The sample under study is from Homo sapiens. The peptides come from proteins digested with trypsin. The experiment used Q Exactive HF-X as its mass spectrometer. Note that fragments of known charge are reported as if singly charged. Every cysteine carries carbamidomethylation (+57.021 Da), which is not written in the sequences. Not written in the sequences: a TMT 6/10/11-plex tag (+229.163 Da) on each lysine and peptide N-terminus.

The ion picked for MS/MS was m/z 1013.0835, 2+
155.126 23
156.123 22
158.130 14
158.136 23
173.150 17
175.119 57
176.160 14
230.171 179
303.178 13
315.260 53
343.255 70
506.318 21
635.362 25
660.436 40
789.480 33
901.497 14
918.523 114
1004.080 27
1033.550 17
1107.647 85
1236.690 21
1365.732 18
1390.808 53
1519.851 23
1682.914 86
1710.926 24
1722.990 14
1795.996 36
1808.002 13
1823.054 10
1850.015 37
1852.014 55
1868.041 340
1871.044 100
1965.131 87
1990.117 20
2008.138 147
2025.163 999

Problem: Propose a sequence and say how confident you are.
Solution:
- IYEKDEEKQR (confidence 99%)

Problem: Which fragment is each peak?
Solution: 175.119 y1; 230.171 intact tag; 303.178 y2; 315.260 a1; 343.255 b1; 506.318 b2; 635.362 b3; 660.436 y3; 789.480 y4; 901.497 y5-NH3; 918.523 y5; 1004.080 precursor-H2O++; 1033.550 y6; 1107.647 b5; 1236.690 b6; 1365.732 b7; 1390.808 y7; 1519.851 y8; 1682.914 y9; 1722.990 b8; 2025.163 precursor